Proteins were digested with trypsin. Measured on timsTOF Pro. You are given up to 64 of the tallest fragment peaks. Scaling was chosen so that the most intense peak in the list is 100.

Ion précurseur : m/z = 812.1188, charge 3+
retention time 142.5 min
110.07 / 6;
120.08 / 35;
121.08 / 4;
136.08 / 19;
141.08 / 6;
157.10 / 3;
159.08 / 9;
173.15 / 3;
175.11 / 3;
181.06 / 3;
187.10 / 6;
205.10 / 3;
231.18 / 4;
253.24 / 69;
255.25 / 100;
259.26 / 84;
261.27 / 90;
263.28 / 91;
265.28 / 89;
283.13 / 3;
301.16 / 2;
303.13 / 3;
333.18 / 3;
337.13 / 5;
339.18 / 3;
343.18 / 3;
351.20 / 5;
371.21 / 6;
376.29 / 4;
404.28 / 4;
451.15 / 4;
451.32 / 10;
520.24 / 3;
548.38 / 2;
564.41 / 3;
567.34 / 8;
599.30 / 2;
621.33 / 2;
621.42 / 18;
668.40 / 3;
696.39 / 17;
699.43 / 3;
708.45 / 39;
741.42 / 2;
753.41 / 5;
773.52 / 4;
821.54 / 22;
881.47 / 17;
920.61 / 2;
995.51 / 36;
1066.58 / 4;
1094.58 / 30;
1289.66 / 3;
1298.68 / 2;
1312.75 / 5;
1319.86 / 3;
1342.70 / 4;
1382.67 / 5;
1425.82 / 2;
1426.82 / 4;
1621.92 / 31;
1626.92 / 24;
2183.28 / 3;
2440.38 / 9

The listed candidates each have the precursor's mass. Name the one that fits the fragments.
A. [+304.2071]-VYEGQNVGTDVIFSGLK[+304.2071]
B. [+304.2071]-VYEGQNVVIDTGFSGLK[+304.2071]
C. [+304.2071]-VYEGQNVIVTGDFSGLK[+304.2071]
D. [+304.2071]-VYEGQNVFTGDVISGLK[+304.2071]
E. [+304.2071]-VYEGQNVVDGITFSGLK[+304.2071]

Candidate D: [+304.2071]-VYEGQNVFTGDVISGLK[+304.2071].

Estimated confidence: firm, 99%
Peak identities: 120.08: F immonium | 136.08: Y immonium | 376.29: a1 | 404.28: b1 | 451.32: y1 | 564.41: y2 | 567.34: b2 | 621.42: y3 | 668.40: a3 | 696.39: b3 | 708.45: y4 | 753.41: b4 | 821.54: y5 | 881.47: b5 | 920.61: y6 | 995.51: b6 | 1066.58: a7 | 1094.58: b7 | 1342.70: b9 | 1382.67: b10-NH3